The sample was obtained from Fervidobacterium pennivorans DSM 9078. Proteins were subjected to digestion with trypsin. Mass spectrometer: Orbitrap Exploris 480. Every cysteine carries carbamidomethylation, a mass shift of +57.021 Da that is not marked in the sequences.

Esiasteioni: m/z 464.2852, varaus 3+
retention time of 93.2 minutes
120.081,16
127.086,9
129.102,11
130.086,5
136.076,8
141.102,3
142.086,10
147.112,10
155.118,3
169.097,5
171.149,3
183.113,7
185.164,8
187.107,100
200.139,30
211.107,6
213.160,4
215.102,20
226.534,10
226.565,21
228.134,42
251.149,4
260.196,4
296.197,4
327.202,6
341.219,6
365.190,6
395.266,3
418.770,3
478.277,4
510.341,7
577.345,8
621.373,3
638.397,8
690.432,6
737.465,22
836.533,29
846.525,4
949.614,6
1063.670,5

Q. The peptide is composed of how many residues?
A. The peptide has 12 residues.

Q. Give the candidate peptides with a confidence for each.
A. {"DVINIVVQHILK": 0.99}

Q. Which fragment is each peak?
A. [(187.107, "a2"), (228.134, "int IN"), (200.139, "int IN-CO"), (836.533, "y7"), (737.465, "y6"), (215.102, "b2"), (129.102, "y1-H2O"), (147.112, "y1"), (185.164, "int VI-CO"), (638.397, "y5"), (510.341, "y4"), (341.219, "int INI"), (365.190, "int VQH"), (949.614, "y8"), (327.202, "int VIN"), (130.086, "y1-NH3"), (260.196, "y2"), (478.277, "int VQHI"), (251.149, "int HI"), (213.160, "int VI"), (621.373, "y5-NH3"), (418.770, "y7^2")]

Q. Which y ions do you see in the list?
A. y1, y2, y4, y5, y6, y7 and y8.

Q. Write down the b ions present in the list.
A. b2.